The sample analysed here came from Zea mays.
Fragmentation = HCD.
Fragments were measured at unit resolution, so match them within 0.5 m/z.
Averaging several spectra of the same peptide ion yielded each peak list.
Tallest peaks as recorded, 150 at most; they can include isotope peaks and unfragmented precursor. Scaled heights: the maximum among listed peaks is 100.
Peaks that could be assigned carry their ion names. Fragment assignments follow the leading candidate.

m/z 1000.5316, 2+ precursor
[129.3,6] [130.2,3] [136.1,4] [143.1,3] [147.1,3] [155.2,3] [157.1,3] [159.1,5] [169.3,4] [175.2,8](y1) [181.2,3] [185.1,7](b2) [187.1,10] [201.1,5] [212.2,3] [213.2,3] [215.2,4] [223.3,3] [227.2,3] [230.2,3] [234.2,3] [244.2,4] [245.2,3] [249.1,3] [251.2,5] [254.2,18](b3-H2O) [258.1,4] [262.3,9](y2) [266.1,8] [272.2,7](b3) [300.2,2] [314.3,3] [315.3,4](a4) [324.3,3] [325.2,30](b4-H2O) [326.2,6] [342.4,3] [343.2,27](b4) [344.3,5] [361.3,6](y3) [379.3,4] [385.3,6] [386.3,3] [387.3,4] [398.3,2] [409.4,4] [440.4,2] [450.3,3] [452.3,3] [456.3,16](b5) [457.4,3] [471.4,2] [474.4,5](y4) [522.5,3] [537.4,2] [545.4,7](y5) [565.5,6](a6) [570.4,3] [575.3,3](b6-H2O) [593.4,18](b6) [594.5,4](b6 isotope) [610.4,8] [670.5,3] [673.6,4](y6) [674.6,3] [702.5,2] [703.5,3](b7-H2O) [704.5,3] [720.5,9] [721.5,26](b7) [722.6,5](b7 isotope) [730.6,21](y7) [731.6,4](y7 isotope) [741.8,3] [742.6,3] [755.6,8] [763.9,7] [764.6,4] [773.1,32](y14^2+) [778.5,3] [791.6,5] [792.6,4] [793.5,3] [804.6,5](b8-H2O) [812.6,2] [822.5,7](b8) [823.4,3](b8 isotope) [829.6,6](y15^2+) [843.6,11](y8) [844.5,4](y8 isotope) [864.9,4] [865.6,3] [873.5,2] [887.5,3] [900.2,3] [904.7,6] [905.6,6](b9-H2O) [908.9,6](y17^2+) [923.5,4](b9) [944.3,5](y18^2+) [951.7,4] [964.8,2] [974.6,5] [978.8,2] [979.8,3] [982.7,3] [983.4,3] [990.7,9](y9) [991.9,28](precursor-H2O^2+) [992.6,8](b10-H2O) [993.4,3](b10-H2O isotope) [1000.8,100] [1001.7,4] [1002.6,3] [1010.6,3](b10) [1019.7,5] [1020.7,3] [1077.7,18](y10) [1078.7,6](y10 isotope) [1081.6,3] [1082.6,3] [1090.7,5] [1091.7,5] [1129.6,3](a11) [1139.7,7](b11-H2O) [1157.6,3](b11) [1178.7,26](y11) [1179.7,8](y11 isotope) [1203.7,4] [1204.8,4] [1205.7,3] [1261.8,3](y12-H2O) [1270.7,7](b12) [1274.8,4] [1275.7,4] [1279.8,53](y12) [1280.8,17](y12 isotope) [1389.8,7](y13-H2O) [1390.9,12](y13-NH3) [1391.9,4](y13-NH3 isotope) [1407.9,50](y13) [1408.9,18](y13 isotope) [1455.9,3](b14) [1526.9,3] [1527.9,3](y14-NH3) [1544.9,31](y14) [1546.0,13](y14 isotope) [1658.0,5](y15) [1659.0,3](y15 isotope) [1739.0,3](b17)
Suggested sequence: [Acetyl]-AASALHQTTSFLGQALVSR
Certainty: almost certain
Molecular formula: C87H142N26O28
Matched intensity: 61%
Bonds covered: 18 of 18